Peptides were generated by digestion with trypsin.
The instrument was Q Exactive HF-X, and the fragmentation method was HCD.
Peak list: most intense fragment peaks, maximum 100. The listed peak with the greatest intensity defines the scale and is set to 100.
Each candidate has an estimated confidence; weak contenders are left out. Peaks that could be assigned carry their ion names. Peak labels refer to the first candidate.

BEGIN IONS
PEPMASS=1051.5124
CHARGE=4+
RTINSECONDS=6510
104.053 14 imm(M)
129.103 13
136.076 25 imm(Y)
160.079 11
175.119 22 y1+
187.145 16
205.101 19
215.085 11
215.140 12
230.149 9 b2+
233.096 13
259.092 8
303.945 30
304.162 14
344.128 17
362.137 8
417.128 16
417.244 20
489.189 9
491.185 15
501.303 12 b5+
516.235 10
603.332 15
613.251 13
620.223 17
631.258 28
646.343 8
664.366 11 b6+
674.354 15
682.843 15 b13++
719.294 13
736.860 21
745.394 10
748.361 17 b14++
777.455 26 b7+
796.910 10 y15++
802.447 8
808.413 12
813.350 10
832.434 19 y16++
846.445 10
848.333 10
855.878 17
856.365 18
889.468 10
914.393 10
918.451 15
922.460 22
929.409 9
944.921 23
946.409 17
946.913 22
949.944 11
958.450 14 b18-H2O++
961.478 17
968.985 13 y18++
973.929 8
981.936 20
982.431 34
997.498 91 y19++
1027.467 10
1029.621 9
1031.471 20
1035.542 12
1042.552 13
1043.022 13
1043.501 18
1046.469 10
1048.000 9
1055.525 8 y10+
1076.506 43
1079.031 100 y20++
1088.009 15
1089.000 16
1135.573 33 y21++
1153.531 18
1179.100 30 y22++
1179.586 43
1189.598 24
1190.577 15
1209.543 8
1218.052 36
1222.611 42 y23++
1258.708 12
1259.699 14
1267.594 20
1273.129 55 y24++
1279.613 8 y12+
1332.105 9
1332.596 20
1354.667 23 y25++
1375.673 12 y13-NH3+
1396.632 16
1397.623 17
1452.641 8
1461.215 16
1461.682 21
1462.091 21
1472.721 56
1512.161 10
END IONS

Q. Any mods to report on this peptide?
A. Yep: carbamidomethylation on C22.

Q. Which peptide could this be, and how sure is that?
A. TKASLYLSTNNGNMYTSSLYGC(cam)LASLLSHHSAQELAGSR
Certainty: 99%
Probably co-isolated: TLGEDDPWLDDTAAWIER (2+), giving 215.140 = b2+, 304.162 = y2+, 417.244 = y3+, 516.235 = b5+, 631.258 = b6+, 745.394 = y6+, 846.445 = y7+, 914.393 = b8+, 961.478 = y8+, 1027.467 = b9+, 1076.506 = y9+, 1472.721 = y12+